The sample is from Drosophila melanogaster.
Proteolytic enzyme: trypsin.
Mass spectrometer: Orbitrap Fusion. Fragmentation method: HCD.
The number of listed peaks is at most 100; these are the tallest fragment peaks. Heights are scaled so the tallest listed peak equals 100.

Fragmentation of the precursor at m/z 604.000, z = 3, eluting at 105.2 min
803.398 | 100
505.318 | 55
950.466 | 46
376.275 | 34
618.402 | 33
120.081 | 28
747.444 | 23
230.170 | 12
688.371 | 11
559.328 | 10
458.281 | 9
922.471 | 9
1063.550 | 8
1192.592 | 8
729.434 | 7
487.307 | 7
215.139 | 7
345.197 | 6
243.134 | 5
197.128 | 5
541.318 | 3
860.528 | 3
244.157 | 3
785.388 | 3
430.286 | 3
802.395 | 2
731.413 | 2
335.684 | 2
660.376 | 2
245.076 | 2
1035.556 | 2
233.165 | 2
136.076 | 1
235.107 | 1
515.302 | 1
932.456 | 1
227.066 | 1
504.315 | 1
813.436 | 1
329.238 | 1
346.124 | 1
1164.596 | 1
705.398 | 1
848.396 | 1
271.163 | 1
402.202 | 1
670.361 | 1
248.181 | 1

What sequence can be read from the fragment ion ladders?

Precursor (3+) at m/z 604.000: neutral mass 1808.978 Da.

For the y series, read from the C-terminus and start from water plus a proton (19.018):
y1 376.275: +357.257 = K(+229.16)
y2 505.318: +129.043 = E
y3 618.402: +113.084 = L/I
y4 747.444: +129.042 = E
y5 860.528: +113.084 = L/I
The whole peptide (MH+) lies 949.46 above the last y ion, matching an unassigned stretch

b ions in order from the N-terminus, measured from a proton (1.007):
b1 345.197: +344.190 = D with the terminal +229.16
b2 458.281: +113.084 = L/I
b3 559.328: +101.047 = T
b4 688.371: +129.043 = E
b5 803.398: +115.027 = D
b6 950.466: +147.068 = F
b7 1063.550: +113.084 = L/I
b8 1192.592: +129.042 = E
Subtracting water and the last b ion from MH+: 599.38 = an unassigned stretch

The matched peptide reads [TMT6plex]-DITEDFLEIEK[TMT6plex] and has a calculated mass of 1808.981 Da. The steps do not tell L from I, so the letters chosen there are not shown by the ladders.

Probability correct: 99%
Matched peaks:
m/z 376.275: y1
m/z 505.318: y2
m/z 618.402: y3
m/z 747.444: y4
m/z 860.528: y5
m/z 345.197: b1
m/z 458.281: b2
m/z 559.328: b3
m/z 688.371: b4
m/z 803.398: b5
m/z 950.466: b6
m/z 1063.550: b7
m/z 1192.592: b8
m/z 487.307: y2-H2O
m/z 244.157: y2-H2O++
m/z 729.434: y4-H2O
m/z 541.318: b3-H2O
m/z 670.361: b4-H2O
m/z 785.388: b5-H2O
m/z 932.456: b6-H2O
m/z 430.286: a2
m/z 660.376: a4
m/z 922.471: a6
m/z 1035.556: a7
m/z 1164.596: a8
m/z 197.128: internal IT-H2O
m/z 215.139: internal IT
m/z 227.066: internal ED-H2O
m/z 243.134: internal LE
m/z 245.076: internal ED
m/z 346.124: internal TED
m/z 120.081: imm(F)
m/z 230.170: intact tag